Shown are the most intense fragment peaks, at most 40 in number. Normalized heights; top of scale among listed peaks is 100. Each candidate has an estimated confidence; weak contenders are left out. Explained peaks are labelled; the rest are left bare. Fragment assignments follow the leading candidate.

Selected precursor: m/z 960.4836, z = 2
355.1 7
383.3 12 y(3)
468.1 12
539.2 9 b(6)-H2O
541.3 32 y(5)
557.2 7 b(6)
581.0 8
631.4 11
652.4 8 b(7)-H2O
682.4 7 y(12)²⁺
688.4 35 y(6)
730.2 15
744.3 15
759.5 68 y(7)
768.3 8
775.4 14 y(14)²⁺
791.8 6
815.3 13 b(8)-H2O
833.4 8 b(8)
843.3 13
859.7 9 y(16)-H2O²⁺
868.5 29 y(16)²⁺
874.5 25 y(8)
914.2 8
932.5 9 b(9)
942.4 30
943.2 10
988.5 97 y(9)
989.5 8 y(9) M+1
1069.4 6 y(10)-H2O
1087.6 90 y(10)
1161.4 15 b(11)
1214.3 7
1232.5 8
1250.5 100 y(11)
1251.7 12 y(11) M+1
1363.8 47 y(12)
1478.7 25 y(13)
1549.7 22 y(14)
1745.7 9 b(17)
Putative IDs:
1. LASVADLYVNDAFGTAHR - high
Theoretical neutral mass: 1918.9537 Da
Intensity explained: 82%
Cleavages seen: 13 of 17
Source protein: Phosphoglycerate kinase (Os06g0668200, Q655T1)
Protein positions: 138-155
Species: Oryza sativa
Precursor neutral mass: 1918.953 Da
Stretches of unproven order: L1-A2, S3-V4, G14-T15, A16-H17

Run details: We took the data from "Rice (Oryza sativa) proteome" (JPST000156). The sample under study is from Oryza sativa. Conditions of this sample: material: undifferentiated cultured cells; extract: tryptic digest. The protein sample was treated with trypsin for digestion. The instrument was LTQ Orbitrap. Fragments were measured at unit resolution, so match them within 0.5 m/z.